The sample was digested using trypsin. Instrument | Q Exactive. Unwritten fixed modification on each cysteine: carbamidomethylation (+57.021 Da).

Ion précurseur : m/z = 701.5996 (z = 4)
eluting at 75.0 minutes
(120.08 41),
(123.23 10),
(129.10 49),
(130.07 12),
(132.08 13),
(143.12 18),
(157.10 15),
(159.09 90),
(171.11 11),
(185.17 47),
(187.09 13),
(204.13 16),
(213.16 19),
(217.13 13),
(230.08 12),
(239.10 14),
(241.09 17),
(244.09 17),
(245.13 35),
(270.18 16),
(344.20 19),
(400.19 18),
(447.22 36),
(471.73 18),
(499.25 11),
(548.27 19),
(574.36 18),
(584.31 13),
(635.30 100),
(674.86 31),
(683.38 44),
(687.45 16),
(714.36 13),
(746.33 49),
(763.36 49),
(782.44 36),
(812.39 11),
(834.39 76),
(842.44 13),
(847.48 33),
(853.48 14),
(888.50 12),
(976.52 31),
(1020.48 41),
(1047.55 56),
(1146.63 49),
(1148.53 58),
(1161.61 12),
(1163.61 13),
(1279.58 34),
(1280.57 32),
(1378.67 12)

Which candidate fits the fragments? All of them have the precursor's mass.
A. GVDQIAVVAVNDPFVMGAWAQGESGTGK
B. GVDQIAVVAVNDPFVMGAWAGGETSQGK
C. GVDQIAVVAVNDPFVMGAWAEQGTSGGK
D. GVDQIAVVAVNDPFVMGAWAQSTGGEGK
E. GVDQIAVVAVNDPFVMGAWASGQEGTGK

D = GVDQIAVVAVNDPFVMGAWAQSTGGEGK.

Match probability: 99%
Peak assignments: 635.30 y7; 159.09 immonium W; 834.39 y9; 1148.53 y12; 129.10 a2; 746.33 y8-17; 763.36 y8; 683.38 b7; 1020.48 y10; 120.08 immonium F; 447.22 y5; 782.44 b8; 245.13 PF internal; 1279.58 y13; 548.27 y6; 344.20 PFV internal; 143.12 AV-28 internal; 400.19 b4; 244.09 DQ internal; 204.13 y2; 270.18 AVV internal; 157.10 b2; 853.48 b9; 217.13 PF-28 internal; 1163.61 b12-18; 584.31 b6; 187.09 y4-17^2+; 230.08 ND internal; 171.11 AV internal
Probable co-eluting peptide: VLPLLLHGDAAFAGQGVVAECLGLSGLK, 4+, precursor 702.14. Ions: 213.16 b2; 574.36 y6; 847.48 y8; 976.52 y9; 1047.55 y10; 1146.63 y11